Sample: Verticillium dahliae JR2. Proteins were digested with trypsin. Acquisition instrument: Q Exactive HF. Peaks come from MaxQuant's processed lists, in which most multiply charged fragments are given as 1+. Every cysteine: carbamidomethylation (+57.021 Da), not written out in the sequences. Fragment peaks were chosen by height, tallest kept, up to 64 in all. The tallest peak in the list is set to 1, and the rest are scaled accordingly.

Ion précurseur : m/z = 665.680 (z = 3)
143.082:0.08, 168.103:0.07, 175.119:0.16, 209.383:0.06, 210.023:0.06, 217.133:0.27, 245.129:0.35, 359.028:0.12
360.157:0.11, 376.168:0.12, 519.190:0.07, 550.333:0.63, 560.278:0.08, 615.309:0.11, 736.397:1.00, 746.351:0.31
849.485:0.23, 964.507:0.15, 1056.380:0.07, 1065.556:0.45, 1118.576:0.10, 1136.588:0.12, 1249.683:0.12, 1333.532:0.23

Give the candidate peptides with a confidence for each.
AALDPFMLATDLADYLVR
Assignment confidence: high, 99%
Other possibilities: none

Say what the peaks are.
* 175.119 = y1
* 550.333 = y4
* 736.397 = y6
* 849.485 = y7
* 964.507 = y8
* 1065.556 = y9
* 1136.588 = y10
* 1249.683 = y11
* 143.082 = b2
* 615.309 = b6
* 746.351 = b7
* 1118.576 = y10-H2O
* 560.278 = y10-NH3 2+
* 217.133 = int PF-CO
* 245.129 = int PF
* 360.157 = int DPF
* 376.168 = int PFM

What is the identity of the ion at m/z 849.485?
At m/z 849.485: y7, corresponding to the last 7 residues (LADYLVR), charge 1+.

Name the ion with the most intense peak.
What appears at m/z 736.397 is y6, namely the last 6 residues (ADYLVR), charge 1+.

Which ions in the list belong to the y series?
y1, y4, y6, y7, y8, y9, y10 and y11.

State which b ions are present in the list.
b2, b6 and b7.